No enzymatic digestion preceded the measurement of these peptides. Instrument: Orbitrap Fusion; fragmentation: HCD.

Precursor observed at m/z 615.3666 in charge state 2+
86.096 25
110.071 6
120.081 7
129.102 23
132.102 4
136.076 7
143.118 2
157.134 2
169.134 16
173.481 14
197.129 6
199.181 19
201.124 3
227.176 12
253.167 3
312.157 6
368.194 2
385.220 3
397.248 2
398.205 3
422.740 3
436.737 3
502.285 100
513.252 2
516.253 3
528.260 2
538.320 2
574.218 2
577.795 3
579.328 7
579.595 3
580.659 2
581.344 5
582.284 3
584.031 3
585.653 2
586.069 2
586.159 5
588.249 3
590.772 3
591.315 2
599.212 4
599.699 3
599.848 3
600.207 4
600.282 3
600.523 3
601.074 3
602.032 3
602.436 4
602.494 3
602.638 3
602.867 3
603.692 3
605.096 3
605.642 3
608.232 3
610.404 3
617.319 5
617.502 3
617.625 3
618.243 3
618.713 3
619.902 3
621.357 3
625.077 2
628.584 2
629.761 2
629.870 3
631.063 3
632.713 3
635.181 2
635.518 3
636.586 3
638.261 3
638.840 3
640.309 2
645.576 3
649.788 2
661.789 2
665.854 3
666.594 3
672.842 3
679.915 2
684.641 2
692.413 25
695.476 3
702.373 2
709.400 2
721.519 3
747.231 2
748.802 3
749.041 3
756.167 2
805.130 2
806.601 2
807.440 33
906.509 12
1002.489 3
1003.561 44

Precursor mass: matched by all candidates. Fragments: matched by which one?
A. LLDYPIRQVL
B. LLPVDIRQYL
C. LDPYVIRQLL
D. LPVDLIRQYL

Answer B: LLPVDIRQYL.

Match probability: 99%
Peak identities:
132.102 → y1
579.328 → y4
692.413 → y5
807.440 → y6
906.509 → y7
1003.561 → y8
502.285 → y8^2
227.176 → b2
199.181 → a2
169.134 → int(PV-28)
197.129 → int(PV)
312.157 → int(PVD)
385.220 → int(DIR)
581.344 → int(PVDIR)
709.400 → int(PVDIRQ)
86.096 → immonium L/I
136.076 → immonium Y